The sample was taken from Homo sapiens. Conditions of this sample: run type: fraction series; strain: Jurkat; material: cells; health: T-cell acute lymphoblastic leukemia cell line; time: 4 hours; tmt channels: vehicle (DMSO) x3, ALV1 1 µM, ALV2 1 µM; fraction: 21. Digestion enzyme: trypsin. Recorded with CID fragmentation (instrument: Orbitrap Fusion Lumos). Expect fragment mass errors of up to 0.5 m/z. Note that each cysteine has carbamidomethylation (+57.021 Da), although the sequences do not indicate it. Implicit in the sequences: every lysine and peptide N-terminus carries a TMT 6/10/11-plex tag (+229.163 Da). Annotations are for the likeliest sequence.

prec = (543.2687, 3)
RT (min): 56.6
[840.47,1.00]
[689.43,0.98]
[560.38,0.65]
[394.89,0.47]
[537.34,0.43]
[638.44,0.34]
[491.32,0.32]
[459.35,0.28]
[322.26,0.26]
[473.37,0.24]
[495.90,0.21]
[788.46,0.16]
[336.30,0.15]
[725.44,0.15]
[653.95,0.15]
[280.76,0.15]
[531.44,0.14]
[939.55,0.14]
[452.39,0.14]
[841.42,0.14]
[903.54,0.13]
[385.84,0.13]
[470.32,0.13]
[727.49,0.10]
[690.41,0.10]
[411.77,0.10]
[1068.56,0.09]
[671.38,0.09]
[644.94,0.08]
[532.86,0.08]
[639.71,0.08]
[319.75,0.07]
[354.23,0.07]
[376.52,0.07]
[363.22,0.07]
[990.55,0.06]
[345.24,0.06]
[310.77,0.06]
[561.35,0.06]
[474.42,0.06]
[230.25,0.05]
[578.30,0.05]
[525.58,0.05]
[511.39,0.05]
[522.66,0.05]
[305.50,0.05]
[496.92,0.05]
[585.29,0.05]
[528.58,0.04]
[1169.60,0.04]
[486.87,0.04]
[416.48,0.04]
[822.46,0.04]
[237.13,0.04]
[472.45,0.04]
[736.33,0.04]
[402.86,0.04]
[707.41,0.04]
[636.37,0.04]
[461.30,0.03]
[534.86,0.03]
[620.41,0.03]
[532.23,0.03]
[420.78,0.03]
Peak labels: 230.25: y_3 2+, 280.76: y_4 2+, 322.26: y_2, 345.24: y_5 2+, 385.84: y_6-H2O 2+, 394.89: y_6 2+, 411.77: b_6-H2O 2+, 420.78: b_6 2+, 452.39: y_7 2+, 459.35: y_3, 461.30: b_7-H2O 2+, 470.32: b_7 2+, 473.37: b_3-H2O, 474.42: b_3-H2O isotope, 491.32: b_3, 495.90: y_8 2+, 534.86: b_8 2+, 537.34: parent-H2O 3+, 560.38: y_4, 561.35: y_4 isotope, 585.29: b_9 2+, 620.41: b_4-H2O, 638.44: b_4, 644.94: b_10-H2O 2+, 653.95: b_10 2+, 671.38: y_5-H2O, 689.43: y_5, 690.41: y_5 isotope, 707.41: b_5-H2O, 725.44: b_5, 727.49: b_11 2+, 788.46: y_6, 822.46: b_6-H2O, 840.47: b_6, 841.42: b_6 isotope, 903.54: y_7, 939.55: b_7, 990.55: y_8, 1068.56: b_8, 1169.60: b_9
Possible identities: {"SSSFSDVETHFR": "99%"}
Molecular formula: C68[13C]4H107N18[15N]O24 | Calculated monoisotopic mass: 1626.7841 Da | Matched intensity: 85% | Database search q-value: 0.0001 | Source protein: Zinc finger protein 280D (ZNF280D, Q6N043) | Protein positions: 427-438 | Protein's organism: Homo sapiens | Precursor neutral mass: 1626.784 Da | Order not fixed by the main ion series: S1-S3